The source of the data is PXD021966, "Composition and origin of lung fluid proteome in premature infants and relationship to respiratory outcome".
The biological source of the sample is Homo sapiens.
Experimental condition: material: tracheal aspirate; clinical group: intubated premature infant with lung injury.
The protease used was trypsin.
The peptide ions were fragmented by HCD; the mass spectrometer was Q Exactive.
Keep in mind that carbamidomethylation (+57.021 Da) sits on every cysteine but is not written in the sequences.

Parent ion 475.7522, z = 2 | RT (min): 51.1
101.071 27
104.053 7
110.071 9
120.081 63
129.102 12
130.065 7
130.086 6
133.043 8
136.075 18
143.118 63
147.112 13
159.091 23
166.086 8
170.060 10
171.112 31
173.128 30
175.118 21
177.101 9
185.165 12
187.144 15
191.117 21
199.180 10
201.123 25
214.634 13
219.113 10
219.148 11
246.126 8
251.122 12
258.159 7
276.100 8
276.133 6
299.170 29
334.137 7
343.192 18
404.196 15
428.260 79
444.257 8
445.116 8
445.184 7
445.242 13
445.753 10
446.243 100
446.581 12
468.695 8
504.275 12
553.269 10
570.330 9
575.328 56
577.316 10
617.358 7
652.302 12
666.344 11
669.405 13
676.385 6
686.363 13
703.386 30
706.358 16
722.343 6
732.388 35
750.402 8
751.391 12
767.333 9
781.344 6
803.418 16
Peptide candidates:
- FADIELSR - 70%
- FADIEISR - 15%
Mass alone cannot separate the I and L versions.
Neutral mass: 949.490 Da
Assignments, assuming the first:
y1	175.118
y4	504.275
y5	617.358
y6	732.388
y7	803.418
b2	219.113
b3	334.137
a2	191.117
imm(F)	120.081